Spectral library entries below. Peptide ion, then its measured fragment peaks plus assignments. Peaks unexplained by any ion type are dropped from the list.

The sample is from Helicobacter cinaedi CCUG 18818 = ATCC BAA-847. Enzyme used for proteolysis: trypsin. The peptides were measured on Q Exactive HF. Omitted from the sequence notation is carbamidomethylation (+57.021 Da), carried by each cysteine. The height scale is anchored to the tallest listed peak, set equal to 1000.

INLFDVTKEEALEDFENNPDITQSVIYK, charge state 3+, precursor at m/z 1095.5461
mz[120.081]=294 = imm F|mz[129.102]=167 = y1-H2O|mz[130.086]=88 = y1-NH3
mz[136.076]=70 = imm Y|mz[147.113]=189 = y1|mz[200.139]=112 = a2
mz[211.107]=97 = b2-NH3|mz[213.087]=206 = internal-PD|mz[226.082]=38 = internal-EN-H2O
mz[228.134]=818 = b2|mz[229.095]=57 = internal-NN|mz[230.114]=46 = internal-TQ
mz[230.150]=46 = internal-TK|mz[235.108]=94 = internal-FD-CO|mz[244.093]=41 = internal-EN
mz[245.076]=52 = internal-ED|mz[263.103]=85 = internal-FD|mz[277.118]=85 = internal-FE
mz[292.165]=48 = y2-H2O|mz[310.176]=475 = y2|mz[326.171]=108 = internal-PDI
mz[341.218]=309 = b3|mz[374.133]=46 = internal-EDF-H2O|mz[375.202]=66 = internal-NLF
mz[376.185]=71 = internal-LFD|mz[392.144]=77 = internal-EDF|mz[416.213]=47 = internal-TQSV
mz[423.260]=317 = y3|mz[427.218]=61 = internal-PDIT|mz[490.229]=89 = internal-NLFD
mz[522.329]=105 = y4|mz[555.275]=88 = internal-PDITQ|mz[582.318]=178 = y10 2+
mz[595.311]=40 = b10 2+|mz[603.314]=87 = b5|mz[609.362]=224 = y5
mz[630.829]=50 = b11 2+|mz[702.381]=82 = b6|mz[720.391]=64 = y6-NH3
mz[737.420]=148 = y6|mz[803.436]=48 = b7|mz[809.406]=50 = b14 2+
mz[838.466]=474 = y7|mz[951.553]=193 = y8|mz[1060.567]=76 = b9
mz[1066.578]=139 = y9|mz[1145.624]=49 = y10-H2O|mz[1146.605]=51 = y10-NH3
mz[1163.630]=1000 = y10|mz[1189.609]=121 = b10|mz[1260.648]=192 = b11
mz[1373.720]=76 = b12|mz[1391.706]=128 = y12|mz[1502.767]=62 = b13
mz[1617.796]=81 = b14
Est. probability: 99%

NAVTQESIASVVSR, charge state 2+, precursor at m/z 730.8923
mz[158.092]=396 = a2|mz[175.119]=570 = y1|mz[186.087]=517 = b2
mz[262.151]=120 = y2|mz[268.130]=123 = b3-NH3|mz[285.155]=432 = b3
mz[529.281]=119 = y10-H2O 2+|mz[547.319]=153 = y5|mz[712.325]=122 = b7-H2O
mz[818.479]=592 = y8|mz[947.518]=494 = y9|mz[1075.577]=408 = y10
mz[1176.621]=1000 = y11|mz[1275.695]=110 = y12
Est. probability: 99%

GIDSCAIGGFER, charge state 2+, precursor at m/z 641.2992
mz[120.081]=123 = imm F|mz[133.043]=66 = imm C(cam)|mz[143.118]=754 = a2
mz[158.093]=28 = y1-NH3|mz[171.113]=227 = b2|mz[175.072]=38 = internal-DS-CO
mz[175.119]=219 = y1|mz[185.128]=24 = internal-AI|mz[201.123]=18 = internal-ID-CO
mz[203.066]=95 = internal-DS|mz[204.081]=27 = internal-CA-CO|mz[229.118]=34 = internal-ID
mz[232.075]=46 = internal-CA|mz[248.070]=52 = internal-SC|mz[262.118]=23 = internal-GGF
mz[277.119]=18 = internal-FE|mz[286.140]=147 = b3|mz[287.136]=45 = y2-NH3
mz[304.161]=48 = y2|mz[319.105]=55 = internal-SCA|mz[345.086]=91 = internal-DSC-H2O
mz[345.161]=21 = internal-CAI|mz[355.164]=27 = b4-H2O|mz[363.096]=63 = internal-DSC
mz[373.172]=62 = b4|mz[391.160]=18 = internal-GGFE|mz[434.134]=73 = internal-DSCA
mz[451.233]=29 = y3|mz[491.227]=17 = y4-NH3|mz[508.252]=136 = y4
mz[548.245]=70 = y5-NH3|mz[565.273]=1000 = y5|mz[576.247]=19 = a6
mz[586.231]=32 = b6-H2O|mz[604.234]=30 = b6|mz[678.357]=572 = y6
mz[749.394]=644 = y7|mz[892.395]=25 = y8-NH3|mz[909.425]=357 = y8
mz[978.442]=21 = b10|mz[996.457]=400 = y9|mz[1093.474]=58 = y10-H2O
mz[1094.461]=33 = y10-NH3|mz[1111.484]=492 = y10
Est. probability: 99%

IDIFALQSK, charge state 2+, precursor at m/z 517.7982
mz[101.071]=84 = imm Q|mz[120.081]=381 = imm F|mz[129.103]=265 = y1-H2O
mz[130.086]=118 = y1-NH3|mz[147.112]=163 = y1|mz[157.134]=108 = internal-AL-CO
mz[185.128]=107 = internal-AL|mz[198.087]=63 = internal-QS-H2O|mz[201.123]=623 = a2
mz[216.099]=63 = internal-QS|mz[216.135]=78 = y2-H2O|mz[219.113]=228 = internal-FA
mz[229.118]=916 = b2|mz[233.165]=257 = internal-IF-CO|mz[234.145]=354 = y2
mz[242.149]=161 = internal-LQ|mz[261.161]=189 = internal-IF|mz[313.187]=142 = internal-ALQ
mz[329.184]=74 = internal-LQS|mz[332.197]=313 = internal-IFA|mz[342.202]=124 = b3
mz[344.194]=228 = y3-H2O|mz[345.175]=353 = y3-NH3|mz[362.202]=317 = y3
mz[376.187]=205 = internal-DIF|mz[447.223]=401 = internal-DIFA|mz[475.287]=394 = y4
mz[546.325]=770 = y5|mz[560.308]=120 = b5|mz[693.394]=1000 = y6
mz[806.479]=435 = y7|mz[921.509]=457 = y8
Est. probability: 99%